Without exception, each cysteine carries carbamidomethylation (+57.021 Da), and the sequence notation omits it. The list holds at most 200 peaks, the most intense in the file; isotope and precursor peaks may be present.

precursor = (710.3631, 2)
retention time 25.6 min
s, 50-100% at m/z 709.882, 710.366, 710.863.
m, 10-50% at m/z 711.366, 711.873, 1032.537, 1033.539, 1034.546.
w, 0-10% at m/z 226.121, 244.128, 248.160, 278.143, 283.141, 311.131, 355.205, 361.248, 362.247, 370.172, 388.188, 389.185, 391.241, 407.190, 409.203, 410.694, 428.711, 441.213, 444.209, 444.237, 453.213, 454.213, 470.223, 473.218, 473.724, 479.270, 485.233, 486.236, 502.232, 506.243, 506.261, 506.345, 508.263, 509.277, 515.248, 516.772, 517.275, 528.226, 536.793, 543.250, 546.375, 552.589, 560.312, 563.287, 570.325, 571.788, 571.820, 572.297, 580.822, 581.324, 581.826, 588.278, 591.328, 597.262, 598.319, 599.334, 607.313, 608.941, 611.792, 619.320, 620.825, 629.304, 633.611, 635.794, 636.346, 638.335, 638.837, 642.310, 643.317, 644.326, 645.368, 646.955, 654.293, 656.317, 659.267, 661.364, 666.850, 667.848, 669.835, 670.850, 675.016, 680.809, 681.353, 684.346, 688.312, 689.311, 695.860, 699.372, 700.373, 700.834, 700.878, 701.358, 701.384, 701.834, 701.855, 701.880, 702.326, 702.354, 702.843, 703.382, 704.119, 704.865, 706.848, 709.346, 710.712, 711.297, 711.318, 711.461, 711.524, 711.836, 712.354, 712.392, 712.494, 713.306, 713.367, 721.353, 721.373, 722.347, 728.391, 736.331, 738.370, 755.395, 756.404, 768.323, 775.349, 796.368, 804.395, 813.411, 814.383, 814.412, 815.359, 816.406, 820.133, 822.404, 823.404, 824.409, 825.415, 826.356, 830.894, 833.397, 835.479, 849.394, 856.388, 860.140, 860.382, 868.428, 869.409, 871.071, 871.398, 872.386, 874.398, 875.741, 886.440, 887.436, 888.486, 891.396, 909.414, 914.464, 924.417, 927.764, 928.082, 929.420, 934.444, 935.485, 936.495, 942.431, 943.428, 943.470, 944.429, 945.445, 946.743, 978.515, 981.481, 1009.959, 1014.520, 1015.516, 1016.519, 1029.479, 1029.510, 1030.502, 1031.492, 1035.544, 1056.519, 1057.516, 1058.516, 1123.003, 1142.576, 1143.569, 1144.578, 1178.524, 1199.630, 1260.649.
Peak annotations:
391.241  y3 +LMK
506.261  y4 +D
607.313  y5 +T
721.353  y6 +N
822.404  y7 +T
935.485  y8 +I
1032.537  y9 +P
516.772  y9++
580.822  y10++ +K
638.335  y11++ +D
666.850  y12++ +G
388.188  b4
485.233  b5 +P
598.319  b6 +I
699.372  b7 +T
813.411  b8 +N
914.464  b9 +T
1029.479  b10 +D
515.248  b10++
1142.576  b11 +L
571.788  b11++
804.395  y7-H2O
1014.520  y9-H2O
1015.516  y9-NH3
508.263  y9-NH3++
571.820  y10-H2O++
572.297  y10-NH3++
370.172  b4-H2O
681.353  b7-H2O
506.243  b10-H2O++
563.287  b11-NH3++
570.325  a6
701.358  precursor-H2O++
701.834  precursor-NH3++
710.366  precursor++
244.128  int. DK
444.209  int. NTDL
642.310  int. PITNTD
486.236  b5 M+1
517.275  y9++ M+1
581.324  y10++ M+1
581.826  y10++ M+2
638.837  y11++ M+1
643.317  int. PITNTD M+1
644.326  int. PITNTD M+2
700.373  b7 M+1
701.855  precursor-H2O++ M+1
702.354  precursor-H2O++ M+2
710.863  precursor++ M+1
711.366  precursor++ M+2
814.412  b8 M+1
823.404  y7 M+1
824.409  y7 M+2
825.415  y7 M+3
936.495  y8 M+1
1016.519  y9-NH3 M+1
1033.539  y9 M+1
1034.546  y9 M+2
1035.544  y9 M+3
1143.569  b11 M+1
1144.578  b11 M+2
Top hit: SGDKPITNTDLMK
Match confidence: very strong
Formula: C59H102N16O22S
Cleavages seen: 11 of 12
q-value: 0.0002
Neutral mass: 1418.712 Da
Order taken from the database: M12-K13

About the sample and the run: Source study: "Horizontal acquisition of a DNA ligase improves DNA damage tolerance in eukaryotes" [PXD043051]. Organism(s): Adineta vaga. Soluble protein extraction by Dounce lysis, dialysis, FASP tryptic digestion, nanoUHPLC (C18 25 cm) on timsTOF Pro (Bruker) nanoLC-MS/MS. Recorded for this sample: material: whole animal soluble protein extract. Proteins were digested with trypsin. Measurements were performed with timsTOF Pro as the instrument.